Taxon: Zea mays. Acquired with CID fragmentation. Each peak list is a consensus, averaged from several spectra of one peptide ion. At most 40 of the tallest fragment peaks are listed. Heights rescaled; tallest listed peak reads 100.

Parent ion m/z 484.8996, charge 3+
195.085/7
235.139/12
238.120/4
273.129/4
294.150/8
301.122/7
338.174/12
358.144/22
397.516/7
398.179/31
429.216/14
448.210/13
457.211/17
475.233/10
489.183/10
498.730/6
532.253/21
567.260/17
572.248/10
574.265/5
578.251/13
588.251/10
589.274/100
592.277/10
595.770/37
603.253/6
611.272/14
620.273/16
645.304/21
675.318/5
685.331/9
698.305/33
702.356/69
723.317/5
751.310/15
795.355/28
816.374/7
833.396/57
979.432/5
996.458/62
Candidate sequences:
- YVGHYMLGGHYR | 0.99
Mods: none | Molecular formula: C67H93N19O16S | Share of listed intensity explained: 79% | Backbone bonds with an ion: 10 of 11
Assigned peaks:
int(GH): 195.09
a2: 235.14
y3^2: 238.12
int(HY-28): 273.13
int(VGH): 294.15
int(HY): 301.12
y2: 338.17
int(GHY): 358.14
y10^3: 397.52
a4: 429.22
b4: 457.21
y3: 475.23
int(GHYM): 489.18
y8^2: 498.73
y4: 532.25
y9^2: 567.26
y5-17: 572.25
y5: 589.27
a5: 592.28
y10^2: 595.77
b5: 620.27
y11^2: 645.30
y6-17: 685.33
y6: 702.36
a6: 723.32
b6: 751.31
y7-17: 816.37
y7: 833.40
y8-17: 979.43
y8: 996.46